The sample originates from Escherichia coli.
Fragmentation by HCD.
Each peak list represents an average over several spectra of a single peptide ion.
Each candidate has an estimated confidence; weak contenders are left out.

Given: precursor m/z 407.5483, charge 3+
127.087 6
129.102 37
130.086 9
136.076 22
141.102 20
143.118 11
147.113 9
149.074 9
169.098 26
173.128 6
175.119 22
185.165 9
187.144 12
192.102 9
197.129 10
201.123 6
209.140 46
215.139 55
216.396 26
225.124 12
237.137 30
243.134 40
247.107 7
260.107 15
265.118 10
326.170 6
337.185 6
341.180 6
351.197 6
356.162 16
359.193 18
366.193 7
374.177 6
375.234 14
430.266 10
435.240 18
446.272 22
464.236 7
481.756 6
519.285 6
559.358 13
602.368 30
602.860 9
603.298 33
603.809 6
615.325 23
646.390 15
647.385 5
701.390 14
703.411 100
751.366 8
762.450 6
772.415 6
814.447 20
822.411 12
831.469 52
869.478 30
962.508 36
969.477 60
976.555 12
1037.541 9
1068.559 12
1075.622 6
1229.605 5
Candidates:
1. ELM[Oxidation]QGSLASLR | secure
Chemical formula: C50H89N15O18S | Monoisotopic mass: 1219.6231 Da | Explained intensity: 35% | From protein: Na(+)/H(+) antiporter NhaA (nhaA, P13738)
What each peak is:
m/z 175.119: y(1)
m/z 375.234: y(3)
m/z 446.272: y(4)
m/z 559.358: y(5)
m/z 646.390: y(6)
m/z 703.411: y(7)
m/z 831.469: y(8)
m/z 243.134: b(2)
m/z 814.447: y(8)-NH3
m/z 225.124: b(2)-H2O
m/z 326.170: b(3)-CH4SO
m/z 215.139: a(2)
m/z 359.193: internal-SLAS
m/z 647.385: y(6) isotope